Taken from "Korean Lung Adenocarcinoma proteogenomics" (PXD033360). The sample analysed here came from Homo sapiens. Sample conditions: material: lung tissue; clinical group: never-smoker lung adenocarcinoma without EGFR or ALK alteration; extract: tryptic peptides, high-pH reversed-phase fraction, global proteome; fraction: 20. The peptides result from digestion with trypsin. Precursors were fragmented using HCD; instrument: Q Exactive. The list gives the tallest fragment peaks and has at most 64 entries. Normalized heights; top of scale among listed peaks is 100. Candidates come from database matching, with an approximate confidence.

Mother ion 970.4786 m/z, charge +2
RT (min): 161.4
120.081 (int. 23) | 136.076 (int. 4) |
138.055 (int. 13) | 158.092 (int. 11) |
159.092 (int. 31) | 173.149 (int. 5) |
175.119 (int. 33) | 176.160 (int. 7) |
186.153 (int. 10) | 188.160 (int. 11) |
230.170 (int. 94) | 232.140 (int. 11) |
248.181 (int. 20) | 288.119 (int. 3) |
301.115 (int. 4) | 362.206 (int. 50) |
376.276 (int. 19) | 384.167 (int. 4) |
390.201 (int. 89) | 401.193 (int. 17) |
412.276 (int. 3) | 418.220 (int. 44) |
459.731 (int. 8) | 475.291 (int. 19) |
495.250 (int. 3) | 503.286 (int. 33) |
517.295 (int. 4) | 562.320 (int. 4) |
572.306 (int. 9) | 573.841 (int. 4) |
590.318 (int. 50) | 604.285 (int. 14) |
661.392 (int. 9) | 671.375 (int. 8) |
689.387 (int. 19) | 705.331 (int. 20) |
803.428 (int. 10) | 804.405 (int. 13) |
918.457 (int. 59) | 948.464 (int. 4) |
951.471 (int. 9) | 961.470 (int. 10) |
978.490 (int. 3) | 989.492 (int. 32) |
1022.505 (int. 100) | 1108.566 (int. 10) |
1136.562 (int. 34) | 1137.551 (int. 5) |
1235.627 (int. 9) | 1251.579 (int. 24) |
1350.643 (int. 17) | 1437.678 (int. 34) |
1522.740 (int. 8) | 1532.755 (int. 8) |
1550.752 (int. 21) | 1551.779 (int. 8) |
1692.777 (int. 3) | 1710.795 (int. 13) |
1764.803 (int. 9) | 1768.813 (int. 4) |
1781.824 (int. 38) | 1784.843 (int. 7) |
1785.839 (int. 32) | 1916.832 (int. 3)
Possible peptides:
1. [+229.1629]-C[+57.0215]LSVNDAFVTGEWGR (99%)
Elemental formula: C82[13C]4H131N22[15N]O26S | Error: -1.8 ppm | Explained intensity: 80% | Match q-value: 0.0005 | Protein match: Peroxiredoxin-5, mitochondrial (PRDX5, P30044) | Taxon: Homo sapiens
Annotation:
120.081 (int. 23) [Imm-F] | 136.076 (int. 4) [?] |
138.055 (int. 13) [?] | 158.092 (int. 11) [y1-NH3] |
159.092 (int. 31) [Imm-W] | 173.149 (int. 5) [?] |
175.119 (int. 33) [y1] | 176.160 (int. 7) [?] |
186.153 (int. 10) [?] | 188.160 (int. 11) [?] |
230.170 (int. 94) [tag ion] | 232.140 (int. 11) [y2] |
248.181 (int. 20) [?] | 288.119 (int. 3) [internal-TGE] |
301.115 (int. 4) [internal-NDA] | 362.206 (int. 50) [a1] |
376.276 (int. 19) [?] | 384.167 (int. 4) [?] |
390.201 (int. 89) [b1] | 401.193 (int. 17) [y3-NH3] |
412.276 (int. 3) [?] | 418.220 (int. 44) [y3] |
459.731 (int. 8) [?] | 475.291 (int. 19) [a2] |
495.250 (int. 3) [?] | 503.286 (int. 33) [b2] |
517.295 (int. 4) [?] | 562.320 (int. 4) [a3] |
572.306 (int. 9) [b3-H2O] | 573.841 (int. 4) [?] |
590.318 (int. 50) [b3] | 604.285 (int. 14) [y5] |
661.392 (int. 9) [a4] | 671.375 (int. 8) [b4-H2O] |
689.387 (int. 19) [b4] | 705.331 (int. 20) [y6] |
803.428 (int. 10) [b5] | 804.405 (int. 13) [y7] |
918.457 (int. 59) [b6] | 948.464 (int. 4) [?] |
951.471 (int. 9) [y8] | 961.470 (int. 10) [precursor-H2O 2+] |
978.490 (int. 3) [?] | 989.492 (int. 32) [b7] |
1022.505 (int. 100) [y9] | 1108.566 (int. 10) [a8] |
1136.562 (int. 34) [b8] | 1137.551 (int. 5) [?] |
1235.627 (int. 9) [b9] | 1251.579 (int. 24) [y11] |
1350.643 (int. 17) [y12] | 1437.678 (int. 34) [y13] |
1522.740 (int. 8) [b12] | 1532.755 (int. 8) [y14-H2O] |
1550.752 (int. 21) [y14] | 1551.779 (int. 8) [?] |
1692.777 (int. 3) [?] | 1710.795 (int. 13) [?] |
1764.803 (int. 9) [?] | 1768.813 (int. 4) [?] |
1781.824 (int. 38) [?] | 1784.843 (int. 7) [?] |
1785.839 (int. 32) [?] | 1916.832 (int. 3) [?]